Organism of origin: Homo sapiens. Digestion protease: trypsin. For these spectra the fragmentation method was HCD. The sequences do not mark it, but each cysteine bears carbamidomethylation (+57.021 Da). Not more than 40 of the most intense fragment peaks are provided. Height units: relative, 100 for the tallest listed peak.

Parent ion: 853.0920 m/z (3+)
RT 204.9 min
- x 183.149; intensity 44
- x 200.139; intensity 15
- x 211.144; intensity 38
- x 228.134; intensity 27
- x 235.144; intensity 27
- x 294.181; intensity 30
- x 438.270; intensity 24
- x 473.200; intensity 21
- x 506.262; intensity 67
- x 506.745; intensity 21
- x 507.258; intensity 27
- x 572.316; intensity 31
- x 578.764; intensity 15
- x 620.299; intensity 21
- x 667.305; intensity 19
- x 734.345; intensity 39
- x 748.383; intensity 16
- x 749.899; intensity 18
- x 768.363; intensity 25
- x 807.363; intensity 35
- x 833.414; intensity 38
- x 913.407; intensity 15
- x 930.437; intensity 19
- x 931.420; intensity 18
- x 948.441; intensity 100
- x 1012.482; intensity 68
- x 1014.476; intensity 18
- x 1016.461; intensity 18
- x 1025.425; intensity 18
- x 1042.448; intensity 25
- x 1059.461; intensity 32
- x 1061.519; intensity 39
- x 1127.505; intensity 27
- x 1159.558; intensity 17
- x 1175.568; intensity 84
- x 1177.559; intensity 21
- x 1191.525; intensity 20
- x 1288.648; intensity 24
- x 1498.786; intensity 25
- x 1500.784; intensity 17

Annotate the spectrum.
- 294.181: y2
- 506.262: y4
- 620.299: y5
- 734.345: y6
- 833.414: y7
- 948.441: y8
- 1061.519: y9
- 1175.568: y10
- 1288.648: y11
- 1498.786: y13
- 749.899: y13++
- 930.437: b9
- 1059.461: b10
- 578.764: b11++
- 931.420: y8-NH3
- 913.407: b9-NH3
- 1042.448: b10-NH3
- 183.149: internal PL-CO
- 200.139: internal IN-CO
- 211.144: internal PL
- 228.134: internal IN
- 438.270: internal PLIN

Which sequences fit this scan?
[Carbamyl]-TADNATKNAEPLINLDVNNPDFK
Estimated confidence: 98%
Other candidates: n/a

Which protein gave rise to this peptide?
RNA transcription, translation and transport factor protein (RTRAF, Q9Y224), residues 109 to 131.

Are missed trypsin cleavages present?
Cleavage was missed after K7, for a total of 1.

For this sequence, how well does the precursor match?
Referenced to the computed m/z of 853.0891, the error is +3.3 ppm.